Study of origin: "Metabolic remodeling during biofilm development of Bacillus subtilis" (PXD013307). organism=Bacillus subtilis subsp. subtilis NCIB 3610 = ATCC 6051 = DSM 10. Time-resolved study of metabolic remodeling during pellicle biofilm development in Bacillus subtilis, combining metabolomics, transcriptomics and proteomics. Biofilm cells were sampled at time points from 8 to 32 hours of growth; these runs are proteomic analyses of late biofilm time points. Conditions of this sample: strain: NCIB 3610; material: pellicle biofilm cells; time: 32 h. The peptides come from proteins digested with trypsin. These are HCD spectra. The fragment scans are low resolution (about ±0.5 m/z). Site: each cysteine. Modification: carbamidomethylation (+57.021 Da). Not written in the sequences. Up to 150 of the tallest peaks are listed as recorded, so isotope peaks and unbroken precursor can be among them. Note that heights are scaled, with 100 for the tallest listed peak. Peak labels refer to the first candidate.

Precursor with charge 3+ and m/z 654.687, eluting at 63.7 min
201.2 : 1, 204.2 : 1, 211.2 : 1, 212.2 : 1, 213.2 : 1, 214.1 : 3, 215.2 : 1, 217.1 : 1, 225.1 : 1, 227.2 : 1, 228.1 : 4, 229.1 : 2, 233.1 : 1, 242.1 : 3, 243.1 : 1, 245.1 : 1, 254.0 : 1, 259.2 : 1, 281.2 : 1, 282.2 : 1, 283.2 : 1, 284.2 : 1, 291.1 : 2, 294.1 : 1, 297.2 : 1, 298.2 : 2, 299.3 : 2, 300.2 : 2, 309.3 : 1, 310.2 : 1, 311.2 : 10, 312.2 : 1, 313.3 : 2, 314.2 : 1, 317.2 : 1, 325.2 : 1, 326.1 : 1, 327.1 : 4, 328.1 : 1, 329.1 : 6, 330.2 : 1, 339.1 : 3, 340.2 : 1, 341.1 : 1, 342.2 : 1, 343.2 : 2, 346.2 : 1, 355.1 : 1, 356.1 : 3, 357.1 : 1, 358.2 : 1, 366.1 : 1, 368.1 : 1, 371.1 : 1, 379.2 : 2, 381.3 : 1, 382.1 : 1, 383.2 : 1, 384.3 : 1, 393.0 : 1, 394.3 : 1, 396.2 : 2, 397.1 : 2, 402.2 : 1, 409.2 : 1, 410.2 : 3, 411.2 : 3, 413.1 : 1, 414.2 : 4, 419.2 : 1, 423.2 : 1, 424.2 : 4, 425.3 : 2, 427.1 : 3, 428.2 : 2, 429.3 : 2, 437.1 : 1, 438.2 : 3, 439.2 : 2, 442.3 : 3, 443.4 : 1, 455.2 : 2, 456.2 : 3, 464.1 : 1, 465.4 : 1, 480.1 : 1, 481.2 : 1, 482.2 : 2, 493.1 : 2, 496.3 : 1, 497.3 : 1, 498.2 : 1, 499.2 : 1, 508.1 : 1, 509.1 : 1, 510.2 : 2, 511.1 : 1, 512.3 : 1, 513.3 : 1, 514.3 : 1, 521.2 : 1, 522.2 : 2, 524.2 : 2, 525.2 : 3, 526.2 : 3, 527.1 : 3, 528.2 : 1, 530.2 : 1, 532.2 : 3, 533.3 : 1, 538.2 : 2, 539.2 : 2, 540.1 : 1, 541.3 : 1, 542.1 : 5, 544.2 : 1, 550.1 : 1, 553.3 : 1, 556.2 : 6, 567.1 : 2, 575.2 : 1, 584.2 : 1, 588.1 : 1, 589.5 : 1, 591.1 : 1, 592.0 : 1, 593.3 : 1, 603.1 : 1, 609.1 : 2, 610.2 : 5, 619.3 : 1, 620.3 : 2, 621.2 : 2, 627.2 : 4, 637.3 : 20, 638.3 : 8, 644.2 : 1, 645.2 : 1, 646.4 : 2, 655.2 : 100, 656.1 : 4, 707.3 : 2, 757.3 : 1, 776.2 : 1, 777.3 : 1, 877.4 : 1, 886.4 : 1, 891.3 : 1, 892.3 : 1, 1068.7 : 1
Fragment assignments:
204.2	y2 +GK
291.1	y3 +S
419.2	y4 +Q
298.2	b3 +ALI
411.2	b4 +L
Candidate peptides:
- ALILQTMAGATDMLLQSGK, probability 0.90
Mods: none | Share of listed intensity explained: 2% | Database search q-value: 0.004 | Protein: Pyrroline-5-carboxylate reductase 2 (proI, P54552) | Protein positions: 201-219 | Protein's organism: Bacillus subtilis | Measured neutral mass: 1961.039 Da | Residues the ladder does not order: A1-I3, Q5-L15, G18-K19